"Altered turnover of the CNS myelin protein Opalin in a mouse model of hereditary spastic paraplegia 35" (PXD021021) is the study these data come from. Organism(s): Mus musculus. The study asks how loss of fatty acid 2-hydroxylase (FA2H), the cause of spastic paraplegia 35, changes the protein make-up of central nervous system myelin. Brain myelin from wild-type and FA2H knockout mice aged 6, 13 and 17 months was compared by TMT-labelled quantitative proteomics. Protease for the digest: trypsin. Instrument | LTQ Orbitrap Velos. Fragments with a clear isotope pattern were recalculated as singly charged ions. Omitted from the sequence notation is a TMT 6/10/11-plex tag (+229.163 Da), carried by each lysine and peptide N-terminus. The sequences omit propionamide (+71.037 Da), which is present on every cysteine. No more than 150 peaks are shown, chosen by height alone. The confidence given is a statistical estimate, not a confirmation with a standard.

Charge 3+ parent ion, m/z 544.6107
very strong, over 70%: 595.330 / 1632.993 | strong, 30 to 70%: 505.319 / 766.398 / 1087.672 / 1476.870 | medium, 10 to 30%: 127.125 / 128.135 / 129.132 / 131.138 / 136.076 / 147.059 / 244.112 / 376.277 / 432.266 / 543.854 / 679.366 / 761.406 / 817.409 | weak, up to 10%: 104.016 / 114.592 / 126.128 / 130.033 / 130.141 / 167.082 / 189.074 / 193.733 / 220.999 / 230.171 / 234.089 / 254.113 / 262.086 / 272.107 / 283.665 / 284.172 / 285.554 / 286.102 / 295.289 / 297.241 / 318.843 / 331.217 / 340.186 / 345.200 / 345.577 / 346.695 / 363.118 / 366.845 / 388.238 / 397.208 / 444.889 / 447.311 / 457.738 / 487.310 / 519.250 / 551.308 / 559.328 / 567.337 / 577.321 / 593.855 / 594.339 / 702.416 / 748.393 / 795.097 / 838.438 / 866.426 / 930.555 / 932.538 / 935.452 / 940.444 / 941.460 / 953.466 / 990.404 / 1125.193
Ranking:
1. TTYPCSCEK | firm, 99%
Modifications: only the fixed ones
Elemental formula: C64[13C]8H116N14[15N]2O22S2
Theoretical neutral mass: 1630.8101 Da
Precursor error: +0.1 ppm
Matched intensity: 60%
Cleavages seen: 8 of 8
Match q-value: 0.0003
Source protein: CD82 antigen (Cd82, P40237)
Position in protein: 170-178
Taxon: Mus musculus
Precursor neutral mass: 1630.810 Da
Fragment assignments: 595.33: b3 | 766.40: y4 | 505.32: y2 | 432.27: b2 | 376.28: y1 | 679.37: y3 | 127.13: reporter ion | 128.14: reporter ion | 131.14: reporter ion | 136.08: imm. Y | 129.13: reporter ion | 244.11: int(PC-CO) | 567.34: a3 | 230.17: cleaved tag | 126.13: reporter ion | 940.44: y5 | 953.47: b6 | 866.43: b5 | 577.32: b3-H2O | 130.14: reporter ion | 935.45: b6-H2O | 519.25: y6^2+ | 340.19: y3^2+ | 487.31: y2-H2O | 272.11: int(PC) | 838.44: a5 | 331.22: b1 | 234.09: int(CS-CO) | 748.39: y4-H2O | 262.09: int(CS)